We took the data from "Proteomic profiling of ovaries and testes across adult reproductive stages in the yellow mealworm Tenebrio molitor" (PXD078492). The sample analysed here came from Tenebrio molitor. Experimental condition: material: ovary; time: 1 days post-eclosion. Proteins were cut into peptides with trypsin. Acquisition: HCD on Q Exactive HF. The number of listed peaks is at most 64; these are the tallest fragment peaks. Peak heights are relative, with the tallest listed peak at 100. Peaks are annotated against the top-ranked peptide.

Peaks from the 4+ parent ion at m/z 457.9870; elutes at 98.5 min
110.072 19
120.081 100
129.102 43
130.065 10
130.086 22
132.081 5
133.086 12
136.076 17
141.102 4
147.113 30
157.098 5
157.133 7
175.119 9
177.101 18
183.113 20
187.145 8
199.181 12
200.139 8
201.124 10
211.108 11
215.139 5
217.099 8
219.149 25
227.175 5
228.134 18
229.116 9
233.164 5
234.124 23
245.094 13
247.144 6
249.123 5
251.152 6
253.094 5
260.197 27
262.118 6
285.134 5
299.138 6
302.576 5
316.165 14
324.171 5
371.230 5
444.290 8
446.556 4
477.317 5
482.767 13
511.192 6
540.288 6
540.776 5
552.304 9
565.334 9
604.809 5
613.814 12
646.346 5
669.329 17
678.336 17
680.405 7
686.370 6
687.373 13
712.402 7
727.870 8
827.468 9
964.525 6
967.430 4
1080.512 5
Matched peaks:
110.07,imm. H
120.08,imm. F
129.10,y1-H2O
130.09,y1-NH3
136.08,imm. Y
147.11,y1
200.14,a2
201.12,VE-CO internal
211.11,b2-NH3
219.15,FV-CO internal
228.13,b2
229.12,VE internal
234.12,NF-CO internal
247.14,FV internal
253.09,DH internal
260.20,y2
262.12,NF internal
285.13,HF internal
371.23,y3-H2O
482.77,y7++
552.30,y4
604.81,y9-H2O++
613.81,y9++
669.33,y10-H2O++
678.34,y10++
727.87,y11++
827.47,y6
964.53,y7
Possible peptides: {"LNFVEFDHFKYELK": "99%"}
Taxon: Tenebrio molitor
Neutral mass: 1827.919 Da
Order not shown by the fragments: L1-N2, F6-D7, F9-K10, Y11-E12